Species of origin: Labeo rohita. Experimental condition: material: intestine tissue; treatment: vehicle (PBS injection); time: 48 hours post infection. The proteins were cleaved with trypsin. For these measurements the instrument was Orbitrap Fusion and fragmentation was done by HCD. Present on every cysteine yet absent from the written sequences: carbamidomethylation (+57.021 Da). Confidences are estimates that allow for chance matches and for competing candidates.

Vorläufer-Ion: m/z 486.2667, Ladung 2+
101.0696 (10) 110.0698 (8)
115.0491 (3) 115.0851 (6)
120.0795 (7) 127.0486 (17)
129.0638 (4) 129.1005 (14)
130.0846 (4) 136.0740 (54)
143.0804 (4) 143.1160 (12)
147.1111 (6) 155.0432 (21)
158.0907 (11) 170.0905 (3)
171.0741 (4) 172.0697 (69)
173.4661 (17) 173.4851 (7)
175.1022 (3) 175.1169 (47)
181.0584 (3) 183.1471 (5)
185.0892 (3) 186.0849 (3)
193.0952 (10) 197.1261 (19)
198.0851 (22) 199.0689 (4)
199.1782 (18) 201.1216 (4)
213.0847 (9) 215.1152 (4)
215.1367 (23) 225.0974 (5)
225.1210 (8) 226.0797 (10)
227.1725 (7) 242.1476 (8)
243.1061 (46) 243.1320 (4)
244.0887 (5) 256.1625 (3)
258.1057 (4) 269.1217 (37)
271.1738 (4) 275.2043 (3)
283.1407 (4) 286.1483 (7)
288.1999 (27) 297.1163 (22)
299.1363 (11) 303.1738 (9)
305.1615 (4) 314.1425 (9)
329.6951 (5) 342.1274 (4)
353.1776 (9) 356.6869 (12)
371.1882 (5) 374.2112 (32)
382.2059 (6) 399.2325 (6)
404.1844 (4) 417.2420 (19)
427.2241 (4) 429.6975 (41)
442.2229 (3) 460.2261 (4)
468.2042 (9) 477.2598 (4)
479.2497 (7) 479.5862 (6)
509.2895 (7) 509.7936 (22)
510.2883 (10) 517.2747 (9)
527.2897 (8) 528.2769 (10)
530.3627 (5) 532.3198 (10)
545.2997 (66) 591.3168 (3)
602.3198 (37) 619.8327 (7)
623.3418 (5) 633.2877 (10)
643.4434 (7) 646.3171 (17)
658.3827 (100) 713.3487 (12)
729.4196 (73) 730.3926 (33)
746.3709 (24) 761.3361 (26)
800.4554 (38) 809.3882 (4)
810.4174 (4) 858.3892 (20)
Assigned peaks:
  175.1169 y1 +R
  288.1999 y2 +I
  417.2420 y3 +E
  545.2997 y4 +Q
  658.3827 y5 +L
  329.6951 y5(2+)
  729.4196 y6 +A
  800.4554 y7 +A
  172.0697 b2 +GN
  243.1061 b3 +A
  314.1425 b4 +A
  427.2241 b5 +L
  158.0907 y1-NH3
  271.1738 y2-NH3
  399.2325 y3-H2O
  527.2897 y4-H2O
  528.2769 y4-NH3
  155.0432 b2-NH3
  225.0974 b3-H2O
  226.0797 b3-NH3
  297.1163 b4-NH3
  286.1483 a4
  477.2598 precursor-H2O(2+)
  115.0851 internal AA-CO
  143.0804 internal AA
  186.0849 internal NA
  215.1367 internal EI-CO
  225.1210 internal EI-H2O
  242.1476 internal LQ
  243.1320 internal EI
  256.1625 internal AAL
  258.1057 internal QE
  353.1776 internal LQE-H2O
  371.1882 internal LQE
  442.2229 internal ALQE
  101.0696 Q immonium
Candidate: GNAALQEIR
Match confidence: almost certain
Modified residues: none
Calculated monoisotopic mass: 970.5196 Da
Error: -0.8 ppm
Explained intensity: 49%
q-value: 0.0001
From protein: Retinol dehydrogenase 12 (H4Q32_019623, A0ABQ8LMQ9)
Protein's organism: Labeo rohita
Residues the ladder does not order: G1-N2